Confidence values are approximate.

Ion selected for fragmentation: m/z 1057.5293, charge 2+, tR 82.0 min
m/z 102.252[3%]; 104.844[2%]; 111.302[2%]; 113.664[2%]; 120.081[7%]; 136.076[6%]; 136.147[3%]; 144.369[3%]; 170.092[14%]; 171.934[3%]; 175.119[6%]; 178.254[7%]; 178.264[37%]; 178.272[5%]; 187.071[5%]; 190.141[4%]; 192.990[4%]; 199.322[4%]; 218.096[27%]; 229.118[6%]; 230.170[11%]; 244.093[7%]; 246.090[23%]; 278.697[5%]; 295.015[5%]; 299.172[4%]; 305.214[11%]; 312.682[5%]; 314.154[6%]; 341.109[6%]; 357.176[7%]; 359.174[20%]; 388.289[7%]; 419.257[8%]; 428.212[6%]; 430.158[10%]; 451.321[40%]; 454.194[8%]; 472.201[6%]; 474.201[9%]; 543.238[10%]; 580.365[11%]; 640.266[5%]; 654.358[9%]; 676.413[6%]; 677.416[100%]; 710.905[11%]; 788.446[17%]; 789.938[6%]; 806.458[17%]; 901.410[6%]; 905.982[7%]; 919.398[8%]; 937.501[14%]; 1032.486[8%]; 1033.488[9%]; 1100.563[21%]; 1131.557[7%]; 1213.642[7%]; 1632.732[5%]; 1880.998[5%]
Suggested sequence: NMIDAGDALIYMEPEK[+304.2071]
Posterior probability: 0.99
Monoisotopic mass: 2113.0396 Da
Precursor error: +2.1 ppm
Share of listed intensity explained: 55%
Bonds covered: 10 of 15
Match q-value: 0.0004
Protein: Leucine--tRNA ligase, cytoplasmic (Lars1, Q8BMJ2)
Taxon: Mus musculus
Peaks accounted for:
ion	m/z
y1+	451.321
y2+	580.365
y3+	677.416
y4+	806.458
y5+	937.501
y6+	1100.563
y7+	1213.642
b2+	246.090
b3+	359.174
b4+	474.201
b9+	901.410
y4-H2O+	788.446
a2+	218.096
int(DA)	187.071
int(ID)	229.118
int(DAG)	244.093
int(IDAG)	357.176
imm Y	136.076
intact tag	305.214

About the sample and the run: Species: Mus musculus. Sample details: material: heart. The protease used was trypsin. Instrument: Orbitrap Fusion Lumos, HCD.